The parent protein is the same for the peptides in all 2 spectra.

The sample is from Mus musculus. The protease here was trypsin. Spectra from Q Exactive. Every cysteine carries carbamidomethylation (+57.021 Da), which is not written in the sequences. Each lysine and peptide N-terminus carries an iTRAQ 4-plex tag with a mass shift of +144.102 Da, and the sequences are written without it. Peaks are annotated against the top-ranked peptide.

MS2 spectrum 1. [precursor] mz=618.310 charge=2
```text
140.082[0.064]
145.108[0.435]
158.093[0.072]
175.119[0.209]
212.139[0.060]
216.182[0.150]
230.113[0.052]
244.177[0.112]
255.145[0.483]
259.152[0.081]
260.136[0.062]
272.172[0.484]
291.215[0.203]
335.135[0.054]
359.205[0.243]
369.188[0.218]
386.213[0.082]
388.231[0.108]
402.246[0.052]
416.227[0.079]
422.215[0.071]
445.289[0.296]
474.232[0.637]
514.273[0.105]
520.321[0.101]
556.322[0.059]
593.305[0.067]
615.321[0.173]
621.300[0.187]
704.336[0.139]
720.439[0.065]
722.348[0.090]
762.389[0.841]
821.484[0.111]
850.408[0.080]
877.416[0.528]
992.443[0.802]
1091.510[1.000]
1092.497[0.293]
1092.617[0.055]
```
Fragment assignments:
175.119  y1 +R
272.172  y2 +P
386.213  y3 +N
514.273  y4 +Q
615.321  y5 +T
762.389  y6 +F
877.416  y7 +D
992.443  y8 +N[+0.9840]
244.177  b1 +V
359.205  b2 +N[+0.9840]
474.232  b3 +D
621.300  b4 +F
722.348  b5 +T
850.408  b6 +Q
158.093  y1-NH3
255.145  y2-NH3
369.188  y3-NH3
704.336  b5-H2O
216.182  a1
593.305  a4
230.113  int. TQ
145.108  cleaved tag
ID: VN[+0.9840]DFTQNPR
How sure: high
Competing matches: nothing close

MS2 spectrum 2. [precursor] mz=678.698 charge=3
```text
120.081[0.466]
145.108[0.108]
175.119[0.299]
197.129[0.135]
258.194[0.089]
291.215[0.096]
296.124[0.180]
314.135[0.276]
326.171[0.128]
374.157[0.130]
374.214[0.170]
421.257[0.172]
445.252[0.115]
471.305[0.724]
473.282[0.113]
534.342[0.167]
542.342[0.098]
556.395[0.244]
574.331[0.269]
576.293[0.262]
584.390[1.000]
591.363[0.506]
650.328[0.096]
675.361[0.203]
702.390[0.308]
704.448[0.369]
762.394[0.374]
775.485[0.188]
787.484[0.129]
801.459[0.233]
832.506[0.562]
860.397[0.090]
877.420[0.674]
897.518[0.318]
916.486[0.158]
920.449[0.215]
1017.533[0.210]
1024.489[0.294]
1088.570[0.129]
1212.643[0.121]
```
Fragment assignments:
175.119  y1 +R
445.252  y4 +NVG
576.293  y5 +M
675.361  y6 +V
762.394  y7 +S
877.420  y8 +N[+0.9840]
1024.489  y9 +F
471.305  b3 +VLN
584.390  b4 +L
897.518  b7 +PTD
860.397  y8-NH3
556.395  a4
296.124  int. PTD-H2O
314.135  int. PTD
120.081  imm. F
145.108  cleaved tag
ID: VLNLPTDLFN[+0.9840]SVMNVGR
How sure: high
Competing matches: nothing close

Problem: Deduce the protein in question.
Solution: Ropporin-1 (Ropn1, Q9ESG2).

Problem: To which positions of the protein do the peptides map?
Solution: VLNLPTDLFNSVMNVGR (96-112), VNDFTQNPR (200-208).

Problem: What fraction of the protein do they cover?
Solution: Coverage = 26/212 residues = 12%.